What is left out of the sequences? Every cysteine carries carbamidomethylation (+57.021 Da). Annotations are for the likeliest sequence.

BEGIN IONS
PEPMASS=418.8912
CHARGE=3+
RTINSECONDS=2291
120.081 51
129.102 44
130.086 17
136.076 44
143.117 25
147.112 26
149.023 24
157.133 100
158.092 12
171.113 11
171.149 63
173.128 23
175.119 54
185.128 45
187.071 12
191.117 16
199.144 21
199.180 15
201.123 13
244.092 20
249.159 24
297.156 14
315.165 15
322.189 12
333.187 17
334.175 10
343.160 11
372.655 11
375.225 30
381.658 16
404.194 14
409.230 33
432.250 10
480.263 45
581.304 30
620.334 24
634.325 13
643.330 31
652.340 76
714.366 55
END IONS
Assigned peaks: a2 (171.149) | y6 (714.366) | y1 (175.119) | y4 (480.263) | imm(Y) (136.076) | y3 (409.230) | y5 (643.330) | b2 (199.144) | internal-ADG (244.092) | y1-NH3 (158.092) | internal-VADG (343.160) | internal-VAY (334.175)
Leading candidate: VVADGVAYAPHR
Assignment confidence: secure
Close rivals: none close
Modified residues: none
Formula: C56H87N17O16
Calculated monoisotopic mass: 1253.6517 Da
Mass error: +0.1 ppm
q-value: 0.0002
Order not shown by the fragments: A3-V6, P10-H11

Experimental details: The analysed material came from Marchantia polymorpha. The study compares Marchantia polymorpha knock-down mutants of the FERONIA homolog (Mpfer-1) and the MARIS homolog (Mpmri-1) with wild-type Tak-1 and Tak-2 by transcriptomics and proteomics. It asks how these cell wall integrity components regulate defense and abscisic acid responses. Experimental condition: run type: fraction series; material: thallus with rhizoids; pooled conditions: Tak-1, Tak-2, Mpfer-1, Mpmri-1; extract: strong cation exchange fractionation; fraction: SCX fraction 7. The protease here was trypsin. MS instrument: Q Exactive Plus | fragmentation: HCD.